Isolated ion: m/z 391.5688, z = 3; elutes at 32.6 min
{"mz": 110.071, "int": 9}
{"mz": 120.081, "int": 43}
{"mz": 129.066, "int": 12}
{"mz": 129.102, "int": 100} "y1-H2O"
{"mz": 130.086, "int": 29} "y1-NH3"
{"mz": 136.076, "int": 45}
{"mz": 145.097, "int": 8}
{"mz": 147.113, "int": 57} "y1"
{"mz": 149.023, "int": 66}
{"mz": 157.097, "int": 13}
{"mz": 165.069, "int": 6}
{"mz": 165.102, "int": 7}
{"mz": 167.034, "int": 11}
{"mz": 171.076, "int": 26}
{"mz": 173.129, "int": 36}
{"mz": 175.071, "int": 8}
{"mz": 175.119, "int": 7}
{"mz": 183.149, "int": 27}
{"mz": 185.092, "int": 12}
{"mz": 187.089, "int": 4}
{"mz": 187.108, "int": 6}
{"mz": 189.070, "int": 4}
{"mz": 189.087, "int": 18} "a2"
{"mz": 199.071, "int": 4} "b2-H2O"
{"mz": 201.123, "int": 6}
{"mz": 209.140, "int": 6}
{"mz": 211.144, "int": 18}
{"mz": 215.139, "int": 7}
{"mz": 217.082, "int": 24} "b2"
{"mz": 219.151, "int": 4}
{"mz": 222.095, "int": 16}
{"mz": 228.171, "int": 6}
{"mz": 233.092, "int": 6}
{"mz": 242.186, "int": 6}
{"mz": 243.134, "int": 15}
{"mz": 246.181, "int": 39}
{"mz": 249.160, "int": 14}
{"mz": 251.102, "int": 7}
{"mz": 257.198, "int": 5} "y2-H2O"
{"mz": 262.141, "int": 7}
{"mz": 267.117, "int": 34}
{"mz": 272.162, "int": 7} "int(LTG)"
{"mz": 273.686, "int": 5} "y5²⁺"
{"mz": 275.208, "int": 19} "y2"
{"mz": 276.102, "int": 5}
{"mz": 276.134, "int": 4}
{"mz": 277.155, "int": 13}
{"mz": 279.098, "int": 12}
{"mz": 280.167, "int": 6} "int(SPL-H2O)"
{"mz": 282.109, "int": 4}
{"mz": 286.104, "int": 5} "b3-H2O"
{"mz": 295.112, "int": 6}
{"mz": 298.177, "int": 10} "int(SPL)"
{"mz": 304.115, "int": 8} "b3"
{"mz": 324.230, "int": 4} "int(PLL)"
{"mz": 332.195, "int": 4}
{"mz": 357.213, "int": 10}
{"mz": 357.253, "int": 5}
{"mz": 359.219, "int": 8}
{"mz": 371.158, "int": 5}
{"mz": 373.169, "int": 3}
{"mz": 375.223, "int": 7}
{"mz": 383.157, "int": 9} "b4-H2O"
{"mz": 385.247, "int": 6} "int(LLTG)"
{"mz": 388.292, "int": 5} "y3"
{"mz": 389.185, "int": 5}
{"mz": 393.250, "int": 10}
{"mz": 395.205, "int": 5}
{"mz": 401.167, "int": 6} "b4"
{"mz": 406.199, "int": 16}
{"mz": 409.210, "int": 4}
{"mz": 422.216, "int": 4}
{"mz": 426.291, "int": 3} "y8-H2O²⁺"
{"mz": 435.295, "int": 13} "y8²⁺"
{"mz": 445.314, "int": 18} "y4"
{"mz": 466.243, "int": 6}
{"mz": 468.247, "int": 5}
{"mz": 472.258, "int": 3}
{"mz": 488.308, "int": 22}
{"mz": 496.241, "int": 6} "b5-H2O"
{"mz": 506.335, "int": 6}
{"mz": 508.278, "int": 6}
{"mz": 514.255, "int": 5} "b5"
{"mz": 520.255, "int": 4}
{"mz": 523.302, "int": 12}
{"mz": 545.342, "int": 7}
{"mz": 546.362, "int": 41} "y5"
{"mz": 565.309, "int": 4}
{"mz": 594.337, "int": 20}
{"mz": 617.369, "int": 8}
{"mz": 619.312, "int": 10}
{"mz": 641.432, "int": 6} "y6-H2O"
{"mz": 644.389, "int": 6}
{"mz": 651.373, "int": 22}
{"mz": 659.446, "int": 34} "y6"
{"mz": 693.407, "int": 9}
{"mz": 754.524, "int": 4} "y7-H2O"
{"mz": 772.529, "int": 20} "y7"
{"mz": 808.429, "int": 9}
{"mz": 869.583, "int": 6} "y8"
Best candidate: TDSPLLTGLKK
Confidence: 0.99
Alternative assignments: none in contention
Modifications: none | Chemical formula: C52H93N13O17 | Calculated monoisotopic mass: 1171.6812 Da | Bond coverage: 9 of 10 | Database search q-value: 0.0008 | Neutral mass: 1171.685 Da | Stretches of unproven order: T1-D2

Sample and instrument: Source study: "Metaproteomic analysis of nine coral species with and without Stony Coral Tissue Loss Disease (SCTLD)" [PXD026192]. Sample details: organism: Pseudodiploria strigosa; material: coral nubbin (tissue with skeleton). The proteins had been digested by trypsin. Instrument: Orbitrap Fusion Lumos.